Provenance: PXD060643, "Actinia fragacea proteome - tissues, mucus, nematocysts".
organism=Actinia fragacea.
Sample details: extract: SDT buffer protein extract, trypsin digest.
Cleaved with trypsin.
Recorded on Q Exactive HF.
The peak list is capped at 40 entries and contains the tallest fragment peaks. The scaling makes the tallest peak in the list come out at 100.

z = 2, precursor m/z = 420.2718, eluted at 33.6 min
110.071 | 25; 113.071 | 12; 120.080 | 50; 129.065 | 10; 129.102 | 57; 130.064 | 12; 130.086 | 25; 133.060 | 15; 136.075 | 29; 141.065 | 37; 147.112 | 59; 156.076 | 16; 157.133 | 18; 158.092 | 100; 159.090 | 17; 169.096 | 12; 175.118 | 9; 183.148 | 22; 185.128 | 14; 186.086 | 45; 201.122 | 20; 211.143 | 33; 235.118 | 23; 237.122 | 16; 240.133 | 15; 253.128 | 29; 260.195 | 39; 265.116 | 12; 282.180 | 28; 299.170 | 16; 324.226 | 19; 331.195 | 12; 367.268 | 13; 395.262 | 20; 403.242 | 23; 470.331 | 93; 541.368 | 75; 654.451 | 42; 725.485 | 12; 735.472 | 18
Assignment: NALAPIIK (0.99)
Molecular formula: C39H70N10O10 | Calculated mass: 838.5276 Da | Intensity explained: 64% | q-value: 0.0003 | Protein: Intraflagellar transport protein 81 homolog (LOC116286380, A0A6P8GWX2) | Residues: 502-509 | Stretches of unproven order: P5-I6
Ions assigned:
- y1-18, 129.102
- y1-17, 130.086
- y1, 147.112
- int(AL-28), 157.133
- a2, 158.092
- int(AP), 169.096
- int(PI-28), 183.148
- int(AL), 185.128
- b2, 186.086
- int(PI), 211.143
- y2, 260.195
- int(LAP), 282.180
- b3, 299.170
- int(PII), 324.226
- int(LAPI), 395.262
- y4, 470.331
- y5, 541.368
- y6, 654.451
- y7, 725.485